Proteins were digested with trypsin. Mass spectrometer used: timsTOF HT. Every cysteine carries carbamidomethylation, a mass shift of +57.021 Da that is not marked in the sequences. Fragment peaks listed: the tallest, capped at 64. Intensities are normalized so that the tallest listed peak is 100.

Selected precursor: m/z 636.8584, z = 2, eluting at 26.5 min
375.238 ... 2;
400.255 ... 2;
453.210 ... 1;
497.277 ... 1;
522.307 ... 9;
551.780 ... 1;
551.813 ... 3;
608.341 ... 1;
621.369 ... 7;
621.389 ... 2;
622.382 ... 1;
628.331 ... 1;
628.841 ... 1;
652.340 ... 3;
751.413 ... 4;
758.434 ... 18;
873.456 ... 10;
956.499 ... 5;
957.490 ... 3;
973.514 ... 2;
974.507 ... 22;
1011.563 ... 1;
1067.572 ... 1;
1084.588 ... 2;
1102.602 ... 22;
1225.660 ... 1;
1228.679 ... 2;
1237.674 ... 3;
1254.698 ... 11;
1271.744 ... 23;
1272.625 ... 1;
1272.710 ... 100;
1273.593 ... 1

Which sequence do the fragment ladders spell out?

The 2+ precursor ion, m/z 636.8584, has neutral mass 1271.702 Da.

y series, read from the C-terminus, starting from water plus a proton (19.018):
y ion 375.238: +356.220 = a gap, left open
y ion 522.307: +147.069 = F
y ion 621.369: +99.062 = V
y ion 758.434: +137.065 = H
y ion 873.456: +115.022 = D
y ion 974.507: +101.051 = T
y ion 1102.602: +128.095 = K
From the final y ion to the full peptide (MH+): 170.11 = a gap that could be A + V, or G + L/I

Start at 1.007 (a proton) and follow the b series from the N-terminus:
b ion 400.255: +399.248 = a gap, left open
b ion 652.340: +252.085 = a gap that could be D + H
b ion 751.413: +99.073 = V
b ion 1011.563: +260.150 = a gap that could be F + L/I
MH+ minus water minus the last b ion: 243.14 = a gap that could be D + K, or R + S

Between the cleavages of b 1011.563 and y 375.238, by the precursor mass: 113.08 = L/I

Partial sequence: {170.11}KTDHVFL{243.14}. Mass does not tell L from I, so L stands for either.

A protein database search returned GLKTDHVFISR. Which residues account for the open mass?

GL accounts for the 170.11 gap (calc. 170.106).
SR accounts for the 243.14 gap (calc. 243.133).
Total: 1271.699 Da calculated, 1271.702 Da from the precursor.

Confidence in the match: secure, 99%
Assigned peaks: 1272.710 -> precursor | 1102.602 -> y9 | 974.507 -> y8 | 758.434 -> y6 | 873.456 -> y7 | 522.307 -> y4 | 621.369 -> y5 | 956.499 -> y8-H2O | 751.413 -> b7 | 652.340 -> b6 | 957.490 -> y8-NH3 | 551.813 -> y9 2+ | 1084.588 -> y9-H2O | 375.238 -> y3 | 400.255 -> b4 | 453.210 -> internal-TDHV | 608.341 -> y10 2+ | 497.277 -> b5-H2O | 1011.563 -> b9